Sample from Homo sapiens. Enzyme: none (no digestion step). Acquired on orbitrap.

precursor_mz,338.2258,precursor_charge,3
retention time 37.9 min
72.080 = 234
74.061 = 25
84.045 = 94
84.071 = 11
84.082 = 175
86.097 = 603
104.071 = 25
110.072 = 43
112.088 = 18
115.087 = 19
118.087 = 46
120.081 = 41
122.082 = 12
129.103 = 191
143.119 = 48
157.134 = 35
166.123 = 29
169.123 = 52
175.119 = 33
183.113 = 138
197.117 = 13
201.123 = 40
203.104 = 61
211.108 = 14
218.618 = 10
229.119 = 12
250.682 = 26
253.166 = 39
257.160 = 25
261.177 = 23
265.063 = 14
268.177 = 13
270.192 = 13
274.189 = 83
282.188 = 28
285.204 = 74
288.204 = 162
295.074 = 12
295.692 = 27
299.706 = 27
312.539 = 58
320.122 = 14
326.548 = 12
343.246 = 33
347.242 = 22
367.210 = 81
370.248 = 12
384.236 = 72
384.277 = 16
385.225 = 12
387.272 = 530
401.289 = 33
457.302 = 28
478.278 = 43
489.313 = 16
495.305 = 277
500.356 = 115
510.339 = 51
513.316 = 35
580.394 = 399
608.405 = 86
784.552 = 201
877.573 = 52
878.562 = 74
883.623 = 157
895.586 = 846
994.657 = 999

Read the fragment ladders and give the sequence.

The precursor, m/z 338.2258 with charge state 3+, has neutral mass 1011.656 Da.

From a start of water plus a proton (19.018), the y ions read from the C-terminal end:
y1 118.087: +99.069 = V
y2 274.189: +156.102 = R
y3 387.272: +113.083 = L/I
y4 500.356: +113.084 = L/I
y6 784.552: +284.196 = a mass that would fit K + R
y7 883.623: +99.071 = V
The whole peptide (MH+) lies 129.04 above the last y ion, matching E

b ladder, read from the N-terminal end, beginning with a proton (1.007):
b2 229.119: +228.112 = a mass that would fit D + L/I, or E + V, or M + P
b3 385.225: +156.106 = R
b4 513.316: +128.091 = K
b ion 895.586: +382.270 = an unresolved gap
Gap from the last b ion to MH+ - H2O: 99.07 = V

Assigned peptide EVRKIIRV, theoretical mass 1011.655 Da. The masses do not tell L from I, so that choice is not read from the ladders.

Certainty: confident
What each peak is:
* 72.080 = imm(V)
* 84.045 = imm(E-H2O)
* 84.082 = imm(K-NH3)
* 86.097 = imm(L/I)
* 112.088 = imm(R-NH3)
* 118.087 = y1
* 201.123 = a2
* 211.108 = b2-H2O
* 229.119 = b2
* 250.682 = y4 2+
* 257.160 = b4 2+
* 270.192 = IR internal
* 274.189 = y2
* 285.204 = RK internal
* 367.210 = b3-H2O
* 370.248 = b6 2+
* 385.225 = b3
* 387.272 = y3
* 495.305 = b4-H2O
* 500.356 = y4
* 513.316 = b4
* 784.552 = y6
* 877.573 = b7-H2O
* 878.562 = b7-NH3
* 883.623 = y7
* 895.586 = b7